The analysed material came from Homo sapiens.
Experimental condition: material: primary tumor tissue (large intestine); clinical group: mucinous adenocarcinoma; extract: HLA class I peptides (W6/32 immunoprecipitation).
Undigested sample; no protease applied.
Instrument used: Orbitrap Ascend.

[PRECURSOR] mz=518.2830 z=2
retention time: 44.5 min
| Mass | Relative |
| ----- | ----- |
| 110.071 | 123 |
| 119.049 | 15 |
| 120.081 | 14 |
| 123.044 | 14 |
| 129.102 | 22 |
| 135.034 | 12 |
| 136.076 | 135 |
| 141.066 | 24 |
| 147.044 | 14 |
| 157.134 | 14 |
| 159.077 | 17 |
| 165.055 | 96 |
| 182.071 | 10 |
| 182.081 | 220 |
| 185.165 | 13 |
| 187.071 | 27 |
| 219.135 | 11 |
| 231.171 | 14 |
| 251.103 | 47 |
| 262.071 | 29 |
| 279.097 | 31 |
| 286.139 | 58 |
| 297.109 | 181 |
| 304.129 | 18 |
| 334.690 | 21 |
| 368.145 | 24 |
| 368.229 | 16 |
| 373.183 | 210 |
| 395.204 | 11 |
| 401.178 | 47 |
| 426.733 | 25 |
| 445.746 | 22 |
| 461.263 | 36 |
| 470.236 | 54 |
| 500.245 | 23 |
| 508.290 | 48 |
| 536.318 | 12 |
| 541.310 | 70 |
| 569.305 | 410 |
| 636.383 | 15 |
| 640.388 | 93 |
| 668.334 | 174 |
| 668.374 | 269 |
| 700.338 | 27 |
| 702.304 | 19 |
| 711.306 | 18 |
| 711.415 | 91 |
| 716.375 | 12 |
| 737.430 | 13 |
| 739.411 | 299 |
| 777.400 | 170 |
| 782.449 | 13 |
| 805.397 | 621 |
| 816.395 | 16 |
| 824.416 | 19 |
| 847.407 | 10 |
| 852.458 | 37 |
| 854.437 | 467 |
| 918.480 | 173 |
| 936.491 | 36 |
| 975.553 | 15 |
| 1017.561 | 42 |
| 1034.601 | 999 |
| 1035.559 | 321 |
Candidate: REDVPAHLV (prob. 0.99)
Mods: none
Molecular formula: C45H74N14O14
Mass error: +0.5 ppm
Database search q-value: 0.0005
Source protein: Coiled-coil domain-containing protein 80 (CCDC80, Q76M96)
Location: 842-850
Peak annotations: 110.071 imm(H), 231.171 y2+, 368.229 y3+, 373.183 a3+, 401.178 b3+, 500.245 b4+, 536.318 y5+, 668.334 b6+, 777.400 a7+, 805.397 b7+, 918.480 b8+, 1035.559 precursor+
Apparently also in the isolation window: RTDPVVADY [z=2] - 182.081 y1+, 297.109 y2+, 368.145 y3+, 470.236 b4+, 569.305 b5+, 668.374 b6+, 739.411 b7+, 854.437 b8+